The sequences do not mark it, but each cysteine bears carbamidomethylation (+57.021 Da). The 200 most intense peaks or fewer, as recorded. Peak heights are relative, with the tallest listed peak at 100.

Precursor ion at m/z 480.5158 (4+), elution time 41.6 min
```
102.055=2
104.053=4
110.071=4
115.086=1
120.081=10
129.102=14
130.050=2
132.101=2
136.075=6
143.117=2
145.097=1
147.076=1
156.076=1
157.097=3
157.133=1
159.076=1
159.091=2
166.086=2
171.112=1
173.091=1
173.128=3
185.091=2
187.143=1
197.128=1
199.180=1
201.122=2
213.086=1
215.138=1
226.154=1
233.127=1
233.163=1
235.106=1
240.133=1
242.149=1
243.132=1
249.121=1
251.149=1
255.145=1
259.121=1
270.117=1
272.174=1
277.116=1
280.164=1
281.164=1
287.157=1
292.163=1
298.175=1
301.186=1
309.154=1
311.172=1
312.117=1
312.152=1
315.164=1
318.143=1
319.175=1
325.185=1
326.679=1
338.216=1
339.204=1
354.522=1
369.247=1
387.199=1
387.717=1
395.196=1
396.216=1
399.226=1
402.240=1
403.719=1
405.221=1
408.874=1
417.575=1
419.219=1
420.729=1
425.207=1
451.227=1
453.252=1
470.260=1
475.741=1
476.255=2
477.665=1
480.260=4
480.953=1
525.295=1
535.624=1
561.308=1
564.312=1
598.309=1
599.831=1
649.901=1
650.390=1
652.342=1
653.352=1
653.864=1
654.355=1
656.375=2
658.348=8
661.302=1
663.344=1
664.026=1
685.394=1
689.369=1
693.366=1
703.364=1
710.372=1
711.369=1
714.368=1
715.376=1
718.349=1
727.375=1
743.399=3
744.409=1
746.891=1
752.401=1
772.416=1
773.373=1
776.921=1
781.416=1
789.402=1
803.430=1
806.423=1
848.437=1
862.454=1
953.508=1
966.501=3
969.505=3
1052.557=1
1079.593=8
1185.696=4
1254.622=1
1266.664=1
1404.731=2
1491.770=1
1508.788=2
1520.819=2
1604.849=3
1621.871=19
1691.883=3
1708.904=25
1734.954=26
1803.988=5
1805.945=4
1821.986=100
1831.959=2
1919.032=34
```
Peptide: PSLTVRADITGRYSNRL
Posterior probability: 0.90
Monoisotopic mass: 1918.0385 Da | Bonds covered: 9 of 16 | Measured neutral mass: 1918.034 Da | Order not fixed by the main ion series: V5-D8, T10-R12, Y13-S14, N15-R16
Labelled peaks: 132.101 is y1; 402.240 is y3; 652.342 is y5; 966.501 is y8; 1079.593 is y9; 1520.819 is y13; 1621.871 is y14; 1734.954 is y15; 1821.986 is y16; 185.091 is b2; 298.175 is b3; 399.226 is b4; 420.729 is b8++; 848.437 is y7-NH3; 1404.731 is y12-NH3; 752.401 is y13-NH3++; 1604.849 is y14-NH3; 1803.988 is y16-H2O; 280.164 is b3-H2O; 157.097 is a2; 476.255 is p-NH3++++; 1919.032 is p; 159.076 is TG internal; 173.128 is SL-CO internal; 187.143 is LT-CO internal; 197.128 is LT-H2O internal; 201.122 is SL internal; 215.138 is LT internal; 136.075 is imm. Y

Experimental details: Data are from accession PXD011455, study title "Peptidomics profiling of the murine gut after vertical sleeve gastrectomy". This sample is of Mus musculus origin. Digestion protocol: none (no protease). Measurements were performed with Q Exactive as the instrument.